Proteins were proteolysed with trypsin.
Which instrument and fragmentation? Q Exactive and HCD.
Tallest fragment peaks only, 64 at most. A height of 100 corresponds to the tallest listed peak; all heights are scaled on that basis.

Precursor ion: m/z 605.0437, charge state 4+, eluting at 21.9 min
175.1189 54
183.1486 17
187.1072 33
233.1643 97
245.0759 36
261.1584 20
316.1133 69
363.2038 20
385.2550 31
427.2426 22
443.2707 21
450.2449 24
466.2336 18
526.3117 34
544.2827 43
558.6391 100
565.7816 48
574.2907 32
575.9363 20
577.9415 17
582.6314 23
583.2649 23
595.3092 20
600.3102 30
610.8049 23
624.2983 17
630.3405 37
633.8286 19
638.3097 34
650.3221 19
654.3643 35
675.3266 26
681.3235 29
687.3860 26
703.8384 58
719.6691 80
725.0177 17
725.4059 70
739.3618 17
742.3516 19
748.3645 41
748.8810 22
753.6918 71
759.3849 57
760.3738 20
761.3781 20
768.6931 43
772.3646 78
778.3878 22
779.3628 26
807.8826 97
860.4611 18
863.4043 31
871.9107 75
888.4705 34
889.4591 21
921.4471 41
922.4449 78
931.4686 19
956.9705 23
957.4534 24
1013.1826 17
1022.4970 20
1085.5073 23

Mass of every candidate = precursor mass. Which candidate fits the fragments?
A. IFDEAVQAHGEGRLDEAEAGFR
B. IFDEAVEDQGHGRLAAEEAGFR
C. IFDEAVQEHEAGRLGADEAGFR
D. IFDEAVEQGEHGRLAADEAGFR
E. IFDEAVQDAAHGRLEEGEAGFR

Final answer: A, IFDEAVQAHGEGRLDEAEAGFR. Count of matched b and y ions: 17 for A, 13 for B, 13 for C, 13 for D and 14 for E.

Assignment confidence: 0.99
Labelled peaks:
| m/z | ion |
|---|---|
| 175.1189 | y1 |
| 450.2449 | y4 |
| 650.3221 | y6 |
| 779.3628 | y7 |
| 610.8049 | y11 2+ |
| 703.8384 | y13 2+ |
| 772.3646 | y14 2+ |
| 807.8826 | y15 2+ |
| 871.9107 | y16 2+ |
| 921.4471 | y17 2+ |
| 956.9705 | y18 2+ |
| 638.3097 | y18 3+ |
| 681.3235 | y19 3+ |
| 719.6691 | y20 3+ |
| 768.6931 | y21 3+ |
| 261.1584 | b2 |
| 675.3266 | b6 |
| 863.4043 | y16-NH3 2+ |
| 233.1643 | a2 |
| 316.1133 | internal DEA |